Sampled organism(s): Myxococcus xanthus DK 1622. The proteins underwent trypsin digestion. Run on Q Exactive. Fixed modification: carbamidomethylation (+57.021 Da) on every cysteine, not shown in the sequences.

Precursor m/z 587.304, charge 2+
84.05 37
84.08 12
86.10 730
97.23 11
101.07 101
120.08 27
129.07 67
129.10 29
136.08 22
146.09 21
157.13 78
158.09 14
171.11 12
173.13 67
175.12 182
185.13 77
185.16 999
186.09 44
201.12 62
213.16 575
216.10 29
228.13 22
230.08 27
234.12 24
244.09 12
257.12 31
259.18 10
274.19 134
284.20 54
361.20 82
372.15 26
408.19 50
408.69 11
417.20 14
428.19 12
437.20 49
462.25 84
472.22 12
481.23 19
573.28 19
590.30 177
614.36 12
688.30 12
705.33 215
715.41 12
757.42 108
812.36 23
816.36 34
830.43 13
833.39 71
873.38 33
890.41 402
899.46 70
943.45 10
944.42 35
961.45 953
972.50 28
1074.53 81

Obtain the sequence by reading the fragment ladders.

Precursor neutral mass is 1172.593 Da (m/z 587.304, charge state 2+).

Beginning at water plus a proton (19.018), read the y ions from the C-terminus:
y1 175.12: +156.10 = R
y2 361.20: +186.08 = W
y3 462.25: +101.05 = T
y4 590.30: +128.05 = Q
y5 705.33: +115.03 = D
y6 833.39: +128.06 = Q
y7 890.41: +57.02 = G
y8 961.45: +71.04 = A
y9 1074.53: +113.08 = L/I
Spacing between the final y ion and MH+: 99.07 = V

With a proton (1.007) as the starting point, the b ladder from the N-terminus reads:
b2 213.16: +212.15 = a gap that could be L/I + V
b3 284.20: +71.04 = A

The assignment is VLAGQDQTWR, and calculation gives its mass as 1172.594 Da. Note that the steps do not separate L from I.

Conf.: 99%
What each peak is:
ion	m/z
imm. Q-17	84.05
imm. L/I	86.10
imm. Q	101.07
internal AG	129.07
internal LA-28	157.13
y1-17	158.09
y1	175.12
internal LA	185.13
a2	185.16
internal GQ	186.09
b2	213.16
internal QD-28	216.10
internal QD	244.09
internal AGQ	257.12
b3	284.20
y2	361.20
internal QDQ	372.15
y6-18^2	408.19
y6-17^2	408.69
y6^2	417.20
y7-17^2	437.20
y3	462.25
y8-18^2	472.22
y8^2	481.23
y4	590.30
y5-17	688.30
y5	705.33
y6-17	816.36
y6	833.39
y7-17	873.38
y7	890.41
y8-17	944.42
y8	961.45
y9	1074.53